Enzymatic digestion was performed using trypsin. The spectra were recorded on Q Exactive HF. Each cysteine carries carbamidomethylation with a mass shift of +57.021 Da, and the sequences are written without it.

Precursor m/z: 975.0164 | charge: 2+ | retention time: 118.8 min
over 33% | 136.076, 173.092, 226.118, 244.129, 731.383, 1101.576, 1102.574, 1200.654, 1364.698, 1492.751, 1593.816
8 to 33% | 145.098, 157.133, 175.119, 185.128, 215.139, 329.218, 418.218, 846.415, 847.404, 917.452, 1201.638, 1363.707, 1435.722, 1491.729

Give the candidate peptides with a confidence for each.
1. TAAITGAYVALADAIEWGR | 90%

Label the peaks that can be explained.
136.076: imm(Y)
145.098: a2
157.133: internal-AI-28
173.092: b2
175.119: y1
185.128: internal-AI
215.139: internal-IT
226.118: b3-18
244.129: b3
418.218: y3
731.383: y6
846.415: y7
917.452: y8
1101.576: y10
1102.574: y10 13C
1200.654: y11
1363.707: y12

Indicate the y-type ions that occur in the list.
y1, y3, y6, y7, y8, y10, y11 and y12.

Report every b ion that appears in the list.
b2 and b3.

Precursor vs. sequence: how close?
Error +6.6 ppm vs. calculated m/z 975.0100.

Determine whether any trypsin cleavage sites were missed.
Count: 0.